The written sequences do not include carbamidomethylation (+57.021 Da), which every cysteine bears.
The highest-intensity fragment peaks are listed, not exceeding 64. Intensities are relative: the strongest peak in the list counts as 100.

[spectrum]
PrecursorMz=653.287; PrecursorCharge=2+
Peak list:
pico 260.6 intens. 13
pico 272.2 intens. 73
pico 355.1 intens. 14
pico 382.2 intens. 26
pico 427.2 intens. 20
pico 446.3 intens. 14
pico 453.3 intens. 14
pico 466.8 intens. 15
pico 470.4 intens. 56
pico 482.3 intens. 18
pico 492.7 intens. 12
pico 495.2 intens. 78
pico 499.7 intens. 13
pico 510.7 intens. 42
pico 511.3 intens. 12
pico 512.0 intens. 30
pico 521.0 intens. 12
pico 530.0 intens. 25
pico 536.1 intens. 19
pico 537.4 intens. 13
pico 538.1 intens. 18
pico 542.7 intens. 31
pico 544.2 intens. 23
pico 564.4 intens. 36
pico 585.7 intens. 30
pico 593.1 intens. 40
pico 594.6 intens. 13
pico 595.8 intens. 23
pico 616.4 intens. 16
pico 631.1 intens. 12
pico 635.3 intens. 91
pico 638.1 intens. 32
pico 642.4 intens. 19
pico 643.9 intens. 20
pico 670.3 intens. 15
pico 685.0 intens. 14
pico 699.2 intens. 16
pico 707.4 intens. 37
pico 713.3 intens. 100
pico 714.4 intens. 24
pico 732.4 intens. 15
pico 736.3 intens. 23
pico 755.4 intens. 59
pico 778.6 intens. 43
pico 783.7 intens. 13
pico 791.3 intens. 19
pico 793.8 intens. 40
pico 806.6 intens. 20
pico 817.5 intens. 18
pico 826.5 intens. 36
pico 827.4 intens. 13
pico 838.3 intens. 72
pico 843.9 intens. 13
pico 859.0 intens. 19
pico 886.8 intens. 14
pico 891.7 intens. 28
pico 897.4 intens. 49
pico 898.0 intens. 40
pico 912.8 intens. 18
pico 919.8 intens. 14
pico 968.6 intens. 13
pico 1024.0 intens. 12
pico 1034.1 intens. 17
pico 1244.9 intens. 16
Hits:
#1 VAS(+79.97)AALM(+15.99)LT(+79.97)PR (99%)
Monoisotopic mass: 1304.5601 Da | Matched intensity: 32% | Bonds covered: 6 of 10 | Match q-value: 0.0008 | Order not fixed by the main ion series: V1-S3, M7-L8, P10-R11
Fragment ions:
y2: 272.2
y3-98: 355.1
b5-98: 382.2
y3: 453.3
b6-98: 495.2
b6: 593.1
b7-98: 642.4
y5: 713.3
y5+i: 714.4
b8-98: 755.4
y6: 826.5
y6+i: 827.4
y7: 897.4
y8: 968.6

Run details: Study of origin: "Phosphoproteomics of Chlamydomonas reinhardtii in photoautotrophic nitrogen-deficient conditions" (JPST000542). Conditions of this sample: organism: Chlamydomonas reinhardtii; material: cells; genotype: tar1-1 mutant; medium: photoautotrophic, nitrogen-deficient, air with 5% CO2. Digested with trypsin. Acquisition was done on LTQ Orbitrap. MS2 resolution: low (0.5 m/z tolerance).